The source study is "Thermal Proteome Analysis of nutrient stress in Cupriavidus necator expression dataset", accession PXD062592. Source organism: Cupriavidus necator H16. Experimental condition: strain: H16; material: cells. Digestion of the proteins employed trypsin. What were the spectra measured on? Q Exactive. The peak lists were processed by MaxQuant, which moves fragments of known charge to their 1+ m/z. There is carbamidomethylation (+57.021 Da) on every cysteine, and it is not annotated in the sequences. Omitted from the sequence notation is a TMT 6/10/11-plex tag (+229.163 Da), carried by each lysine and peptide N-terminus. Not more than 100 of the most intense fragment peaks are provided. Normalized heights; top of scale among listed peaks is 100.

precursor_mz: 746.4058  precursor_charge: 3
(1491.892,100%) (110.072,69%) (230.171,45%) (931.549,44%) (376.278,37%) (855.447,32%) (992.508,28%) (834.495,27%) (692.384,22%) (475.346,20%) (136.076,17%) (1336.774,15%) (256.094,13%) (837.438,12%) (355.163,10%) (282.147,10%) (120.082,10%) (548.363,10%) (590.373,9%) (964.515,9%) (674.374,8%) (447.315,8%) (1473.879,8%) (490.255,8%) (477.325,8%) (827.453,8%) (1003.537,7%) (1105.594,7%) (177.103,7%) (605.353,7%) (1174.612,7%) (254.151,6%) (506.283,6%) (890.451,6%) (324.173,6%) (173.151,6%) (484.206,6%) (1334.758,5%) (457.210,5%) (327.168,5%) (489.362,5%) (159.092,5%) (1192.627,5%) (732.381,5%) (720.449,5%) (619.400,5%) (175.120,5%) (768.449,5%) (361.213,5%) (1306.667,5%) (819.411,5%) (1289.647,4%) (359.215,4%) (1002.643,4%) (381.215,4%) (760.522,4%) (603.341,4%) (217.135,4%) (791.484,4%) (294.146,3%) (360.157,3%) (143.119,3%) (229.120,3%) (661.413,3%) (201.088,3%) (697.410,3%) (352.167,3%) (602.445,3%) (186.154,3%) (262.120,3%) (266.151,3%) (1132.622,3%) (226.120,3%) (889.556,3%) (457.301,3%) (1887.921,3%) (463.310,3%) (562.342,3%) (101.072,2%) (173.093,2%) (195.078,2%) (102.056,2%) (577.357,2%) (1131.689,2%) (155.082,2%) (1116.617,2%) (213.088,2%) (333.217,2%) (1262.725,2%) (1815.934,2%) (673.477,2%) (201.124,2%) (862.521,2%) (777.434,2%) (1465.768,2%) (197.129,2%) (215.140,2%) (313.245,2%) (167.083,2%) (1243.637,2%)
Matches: {"EFVSYHLSNPPFDVK": "very high"}
Modifications: only the fixed ones; Precursor error: +1.0 ppm; Bonds covered: 13 of 14; Protein match: DNA-directed RNA polymerase subunit beta (rpoB, Q0K606); Location: 73-87; Organism: Cupriavidus necator; Observed mass: 2236.196 Da; Termini: one end was not made by the enzyme
Peak annotations: y1+ +K 376.278 | y2+ +V 475.346 | y3+ +D 590.373 | y5+ +PF 834.495 | y6+ +P 931.549 | y8+ +SN 1132.622 | b1+ +E 359.215 | b2+ +F 506.283 | b3+ +V 605.353 | b4+ +S 692.384 | b5+ +Y 855.447 | b6+ +H 992.508 | b7+ +L 1105.594 | b8+ +S 1192.627 | b9+ +N 1306.667 | b4-H2O+ 674.374 | b5-H2O+ 837.438 | b8-H2O+ 1174.612 | b9-NH3+ 1289.647 | a3+ 577.357 | a5+ 827.453 | a6+ 964.515 | LS internal 201.124 | PFD internal 360.157 | PPFD internal 457.210 | Imm-E 102.056 | Imm-H 110.072 | Imm-F 120.082 | Imm-Y 136.076 | cleaved tag 230.171